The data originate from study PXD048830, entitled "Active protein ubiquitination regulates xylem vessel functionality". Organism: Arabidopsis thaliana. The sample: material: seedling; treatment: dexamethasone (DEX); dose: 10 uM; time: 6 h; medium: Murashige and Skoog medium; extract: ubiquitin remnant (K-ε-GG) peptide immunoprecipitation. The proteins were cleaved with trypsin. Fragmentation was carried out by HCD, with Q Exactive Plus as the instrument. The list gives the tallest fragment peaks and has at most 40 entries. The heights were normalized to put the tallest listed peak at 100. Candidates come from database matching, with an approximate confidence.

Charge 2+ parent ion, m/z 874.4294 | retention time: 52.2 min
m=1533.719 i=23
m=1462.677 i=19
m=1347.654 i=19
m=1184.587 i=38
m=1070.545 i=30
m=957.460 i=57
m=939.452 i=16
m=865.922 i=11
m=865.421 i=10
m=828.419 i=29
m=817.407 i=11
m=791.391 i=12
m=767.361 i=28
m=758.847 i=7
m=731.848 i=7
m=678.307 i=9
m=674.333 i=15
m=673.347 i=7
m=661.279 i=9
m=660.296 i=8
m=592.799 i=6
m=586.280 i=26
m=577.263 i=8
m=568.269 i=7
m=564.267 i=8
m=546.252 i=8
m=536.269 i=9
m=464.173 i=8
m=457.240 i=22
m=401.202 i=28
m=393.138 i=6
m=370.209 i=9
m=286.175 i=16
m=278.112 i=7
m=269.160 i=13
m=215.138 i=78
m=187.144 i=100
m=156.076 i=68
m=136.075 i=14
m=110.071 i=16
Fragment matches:
* 156.076 = y1 +H
* 269.160 = y2 +L
* 370.209 = y3 +T
* 457.240 = y4 +S
* 586.280 = y5 +E
* 828.419 = y6 +K(+114.04)
* 1184.587 = y9 +DIQ
* 592.799 = y9^2
* 1347.654 = y10 +Y
* 674.333 = y10^2
* 1462.677 = y11 +D
* 731.848 = y11^2
* 1533.719 = y12 +A
* 767.361 = y12^2
* 215.138 = b2 +TL
* 286.175 = b3 +A
* 401.202 = b4 +D
* 564.267 = b5 +Y
* 568.269 = y5-H2O
* 939.452 = y7-NH3
* 758.847 = y12-NH3^2
* 546.252 = b5-H2O
* 661.279 = b6-H2O
* 187.144 = a2
* 536.269 = a5
* 865.421 = parent-H2O^2
* 110.071 = imm. H
* 136.075 = imm. Y
* 865.922 = parent-H2O^2 M+1
Top candidate: TLADYDIQK(+114.04)ESTLH
P(correct): 99%
Precursor mass error: +1.0 ppm; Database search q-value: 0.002; Order not fixed by the main ion series: T1-L2, D6-Q8